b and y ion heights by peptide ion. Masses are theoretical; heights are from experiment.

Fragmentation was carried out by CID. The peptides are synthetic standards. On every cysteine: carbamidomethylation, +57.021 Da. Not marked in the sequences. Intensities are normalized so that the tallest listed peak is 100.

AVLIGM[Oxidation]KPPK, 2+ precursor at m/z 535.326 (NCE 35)
```text
171.113   9 = b2
244.166   3 = y2
284.197   32 = b3
337.189   2 = y6^2
341.218   32 = y3
393.731   20 = y7^2
397.281   7 = b4
450.273   100 = y8^2
454.302   2 = b5
469.313   4 = y4
499.807   9 = y9^2
601.338   7 = b6
616.349   5 = y5
673.370   69 = y6
729.433   10 = b7
786.454   36 = y7
826.486   2 = b8
899.538   18 = y8
```

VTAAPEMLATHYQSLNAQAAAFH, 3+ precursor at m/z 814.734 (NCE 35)
```text
343.198   5 = b4
374.182   2 = y3
516.257   2 = y5
644.315   2 = y6
660.820   1 = y12^2
700.333   10 = b7
707.345   3 = b13^2
715.352   2 = y7
729.350   3 = y13^2
750.861   1 = b14^2
779.873   2 = y14^2
829.395   4 = y8
864.425   1 = b16^2
871.934   3 = y16^2
899.943   2 = b17^2
937.454   3 = y17^2
942.479   1 = y9
963.973   2 = b18^2
999.491   2 = b19^2
1001.976   2 = y18^2
1029.511   4 = y10
1035.010   5 = b20^2
1050.502   100 = y19^2
1070.528   1 = b21^2
1086.021   10 = y20^2
1121.539   34 = y21^2
1122.561   14 = b11
1172.063   3 = y22^2
```

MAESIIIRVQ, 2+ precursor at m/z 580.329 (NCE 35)
```text
203.085   4 = b2
246.145   14 = y2
332.127   8 = b3
371.253   1 = y6^2
402.246   53 = y3
414.769   1 = y7^2
419.159   6 = b4
457.760   6 = b8^2
479.290   7 = y8^2
507.294   16 = b9^2
515.330   59 = y4
532.244   31 = b5
628.414   100 = y5
645.328   22 = b6
741.498   13 = y6
758.412   22 = b7
828.530   10 = y7
914.513   28 = b8
957.573   5 = y8
1013.581   39 = b9
1028.610   1 = y9
```

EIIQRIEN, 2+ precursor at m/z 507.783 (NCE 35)
```text
243.134   33 = b2
262.103   30 = y2
266.148   1 = y4^2
320.692   9 = b5^2
330.177   5 = y5^2
356.218   10 = b3
375.187   18 = y3
386.719   100 = y6^2
441.756   23 = b7^2
443.261   6 = y7^2
484.277   32 = b4
531.289   89 = y4
640.378   11 = b5
659.347   79 = y5
753.462   32 = b6
772.431   63 = y6
882.504   47 = b7
885.515   2 = y7
```

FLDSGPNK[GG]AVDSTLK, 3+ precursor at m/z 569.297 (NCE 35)
```text
261.160   8 = b2
376.187   4 = b3
448.277   3 = y4
487.241   2 = b8^2
488.277   3 = y8^2
520.240   1 = b5
522.759   4 = b9^2
545.299   1 = y9^2
563.304   5 = y5
593.825   4 = y10^2
622.336   8 = y11^2
662.372   10 = y6
665.852   12 = y12^2
723.365   100 = y13^2
731.336   2 = b7
733.409   6 = y7
779.907   5 = y14^2
780.389   4 = b14^2
```

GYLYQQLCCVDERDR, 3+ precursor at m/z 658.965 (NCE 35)
```text
221.092   5 = b2
288.148   1 = y4^2
334.176   12 = b3
345.662   2 = y5^2
475.211   4 = y7^2
497.239   5 = b4
555.227   11 = y8^2
611.769   13 = y9^2
625.298   4 = b5
675.798   23 = y10^2
739.827   49 = y11^2
753.357   2 = b6
789.385   2 = y6
821.359   100 = y12^2
866.441   2 = b7
877.901   51 = y13^2
900.888   1 = b14^2
```

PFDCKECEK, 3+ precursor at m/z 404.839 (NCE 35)
```text
147.113   3 = y1
245.128   4 = b2
276.155   2 = y2
347.165   2 = y5^2
360.155   43 = b3
389.165   4 = b6^2
427.181   100 = y6^2
436.186   4 = y3
469.181   2 = b7^2
484.694   20 = y7^2
520.186   6 = b4
533.702   6 = b8^2
558.228   40 = y8^2
565.229   7 = y4
693.324   1 = y5
```